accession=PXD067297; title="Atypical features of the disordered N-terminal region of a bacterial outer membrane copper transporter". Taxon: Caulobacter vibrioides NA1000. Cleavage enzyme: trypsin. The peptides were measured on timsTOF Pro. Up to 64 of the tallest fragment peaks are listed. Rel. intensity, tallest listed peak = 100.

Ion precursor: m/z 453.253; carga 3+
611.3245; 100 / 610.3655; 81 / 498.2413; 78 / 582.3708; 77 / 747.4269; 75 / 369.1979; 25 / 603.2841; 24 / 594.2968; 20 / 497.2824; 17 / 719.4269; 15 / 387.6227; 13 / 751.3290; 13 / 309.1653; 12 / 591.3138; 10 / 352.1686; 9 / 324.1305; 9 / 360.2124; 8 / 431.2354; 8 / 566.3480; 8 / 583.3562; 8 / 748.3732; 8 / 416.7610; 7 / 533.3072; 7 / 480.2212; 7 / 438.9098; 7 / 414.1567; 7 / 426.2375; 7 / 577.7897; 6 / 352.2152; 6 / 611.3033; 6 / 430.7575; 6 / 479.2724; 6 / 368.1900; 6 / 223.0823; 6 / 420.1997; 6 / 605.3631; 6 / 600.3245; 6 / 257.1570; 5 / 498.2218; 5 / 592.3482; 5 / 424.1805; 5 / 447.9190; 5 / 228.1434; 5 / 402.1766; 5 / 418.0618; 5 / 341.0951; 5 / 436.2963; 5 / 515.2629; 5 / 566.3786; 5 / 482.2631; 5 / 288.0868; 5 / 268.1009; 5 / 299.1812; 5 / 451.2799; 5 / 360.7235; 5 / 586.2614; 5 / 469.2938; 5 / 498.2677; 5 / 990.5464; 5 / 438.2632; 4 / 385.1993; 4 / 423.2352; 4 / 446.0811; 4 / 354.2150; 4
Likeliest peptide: AARPTLHLEHGR
Conf.: almost certain, 99%
Could also be: none in contention
Modified residues: none; Formula: C58H96N22O16; Monoisotopic mass: 1356.7375 Da; Intensity explained: 63%; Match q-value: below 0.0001; Observed mass: 1356.737 Da; Order not shown by the fragments: A1-R3, P4-T5, H10-R12
Peak labels: [(369.1979, "y3"), (498.2413, "y4"), (611.3245, "y5"), (431.2354, "y7++"), (299.1812, "b3"), (497.2824, "b5"), (610.3655, "b6"), (747.4269, "b7"), (430.7575, "b8++"), (352.1686, "y3-NH3"), (594.2968, "y5-NH3"), (479.2724, "b5-H2O"), (582.3708, "a6"), (719.4269, "a7"), (228.1434, "int. AR"), (324.1305, "int. EHG")]